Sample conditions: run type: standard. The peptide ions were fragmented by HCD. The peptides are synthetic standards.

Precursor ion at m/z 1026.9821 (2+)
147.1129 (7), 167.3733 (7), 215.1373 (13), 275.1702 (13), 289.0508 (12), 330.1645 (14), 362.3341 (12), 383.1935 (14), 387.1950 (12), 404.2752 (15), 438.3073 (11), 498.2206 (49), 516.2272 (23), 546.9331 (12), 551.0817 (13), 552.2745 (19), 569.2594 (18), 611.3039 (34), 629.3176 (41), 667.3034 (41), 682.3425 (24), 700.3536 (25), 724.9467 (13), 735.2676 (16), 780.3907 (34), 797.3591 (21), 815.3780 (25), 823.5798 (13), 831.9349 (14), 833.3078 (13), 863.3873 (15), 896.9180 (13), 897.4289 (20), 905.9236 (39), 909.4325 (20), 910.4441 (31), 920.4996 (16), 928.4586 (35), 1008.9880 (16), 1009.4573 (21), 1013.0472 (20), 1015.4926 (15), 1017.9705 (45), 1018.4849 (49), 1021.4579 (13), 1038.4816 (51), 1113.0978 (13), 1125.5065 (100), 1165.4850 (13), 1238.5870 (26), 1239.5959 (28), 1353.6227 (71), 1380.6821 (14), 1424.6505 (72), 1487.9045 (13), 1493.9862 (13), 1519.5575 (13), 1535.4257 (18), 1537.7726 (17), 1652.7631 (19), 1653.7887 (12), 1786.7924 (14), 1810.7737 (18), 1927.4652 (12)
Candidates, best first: {"EISADLADLSEELDNYQK": "99%"}
Chemical formula: C87H137N21O36
Calculated monoisotopic mass: 2051.9535 Da
Mass error: -1.9 ppm
Cleavages seen: 15 of 17
Measured neutral mass: 2051.950 Da
Order not fixed by the main ion series: E1-I2, N15-Y16
What each peak is: {"147.1129": "y1+", "215.1373": "a2+", "275.1702": "y2+", "330.1645": "b3+", "383.1935": "b4-H2O+", "498.2206": "b5-H2O+", "516.2272": "b5+", "552.2745": "y4+", "611.3039": "b6-H2O+", "629.3176": "b6+", "667.3034": "y5+", "682.3425": "b7-H2O+", "700.3536": "b7+", "780.3907": "y6+", "797.3591": "b8-H2O+", "815.3780": "b8+", "896.9180": "y16-H2O++", "905.9236": "y16++", "909.4325": "y7+", "910.4441": "b9-H2O+", "928.4586": "b9+", "1015.4926": "b10+", "1017.9705": "parent-H2O++", "1018.4849": "parent-NH3++", "1021.4579": "y8-NH3+", "1038.4816": "y8+", "1125.5065": "y9+", "1238.5870": "y10+", "1239.5959": "y10+ 13C", "1353.6227": "y11+", "1424.6505": "y12+", "1652.7631": "y14+"}